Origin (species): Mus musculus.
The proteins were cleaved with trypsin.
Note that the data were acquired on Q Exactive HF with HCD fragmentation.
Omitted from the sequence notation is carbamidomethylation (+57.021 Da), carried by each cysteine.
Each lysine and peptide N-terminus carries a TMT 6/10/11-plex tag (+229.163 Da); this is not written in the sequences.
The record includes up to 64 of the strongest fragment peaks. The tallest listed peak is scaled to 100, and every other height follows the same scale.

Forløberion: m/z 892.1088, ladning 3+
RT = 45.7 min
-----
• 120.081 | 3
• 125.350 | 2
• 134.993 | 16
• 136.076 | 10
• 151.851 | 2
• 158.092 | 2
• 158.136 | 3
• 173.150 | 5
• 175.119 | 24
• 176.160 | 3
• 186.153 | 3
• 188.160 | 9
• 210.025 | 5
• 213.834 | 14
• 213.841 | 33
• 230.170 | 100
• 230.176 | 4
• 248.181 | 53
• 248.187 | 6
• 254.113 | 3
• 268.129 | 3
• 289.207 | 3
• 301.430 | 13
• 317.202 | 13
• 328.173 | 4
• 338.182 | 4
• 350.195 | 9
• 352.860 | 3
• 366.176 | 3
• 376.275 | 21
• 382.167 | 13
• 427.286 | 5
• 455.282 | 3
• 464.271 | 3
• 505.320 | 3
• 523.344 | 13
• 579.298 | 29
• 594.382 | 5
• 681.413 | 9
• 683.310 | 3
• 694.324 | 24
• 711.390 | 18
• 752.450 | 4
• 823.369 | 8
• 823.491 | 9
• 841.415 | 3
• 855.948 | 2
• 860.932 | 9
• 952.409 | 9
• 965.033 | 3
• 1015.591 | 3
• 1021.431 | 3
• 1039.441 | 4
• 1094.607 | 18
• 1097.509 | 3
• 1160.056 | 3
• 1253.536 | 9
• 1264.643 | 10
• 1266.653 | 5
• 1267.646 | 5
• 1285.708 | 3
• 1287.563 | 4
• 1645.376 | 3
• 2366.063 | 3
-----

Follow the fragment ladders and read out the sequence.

With a charge of 3+, the precursor at m/z 892.1088 amounts to 2673.305 Da as a neutral molecule.

y-ion series, C-terminus onward, starting at 19.018 (water plus a proton):
y1 376.275: +357.257 = K(+229.16)
y2 523.344: +147.069 = F
y3 594.382: +71.038 = A
y4 681.413: +87.031 = S
y5 752.450: +71.037 = A
y6 823.491: +71.041 = A
y? 1094.607: +271.116 = a gap that could be D + R
MH+ minus the last y ion: 1579.70 = a gap that this step does not resolve

b ions read from the N-terminal end; the starting point is a proton (1.007):
b1 317.202: +316.195 = S with the terminal +229.16
b2 464.271: +147.069 = F
b3 579.298: +115.027 = D
b4 694.324: +115.026 = D
b5 823.369: +129.045 = E
b6 952.409: +129.040 = E
b7 1039.441: +87.032 = S
b9 1253.536: +214.095 = a gap that could be D + V

b 1253.536 plus y 1094.607 differs from the neutral mass plus two protons by 327.18 = a gap that this step does not resolve

These steps get as far as SFDDEES[214.095 Da][327.18 Da][271.116 Da]AASAFK, leaving the gaps open.

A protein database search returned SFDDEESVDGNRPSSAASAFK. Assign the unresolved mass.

VD weighs 214.095, for the gap of 214.095.
GNR weighs 327.166, for the gap of 327.18.
PSS weighs 271.117, for the gap of 271.116.
Whole peptide: calculated 2673.292 Da, measured 2673.305.

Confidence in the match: 99%
Fragment annotation: 376.275 [y1 +K], 523.344 [y2 +F], 594.382 [y3 +A], 681.413 [y4 +S], 752.450 [y5 +A], 823.491 [y6 +A], 1094.607 [y9 +PSS], 711.390 [y12^2 +GNR], 317.202 [b1 +S], 464.271 [b2 +F], 579.298 [b3 +D], 694.324 [b4 +D], 823.369 [b5 +E], 952.409 [b6 +E], 1039.441 [b7 +S], 1253.536 [b9 +VD], 1097.509 [y19-17^2], 1021.431 [b7-18], 289.207 [a1], 328.173 [internal-GNR], 120.081 [imm F], 230.170 [whole tag]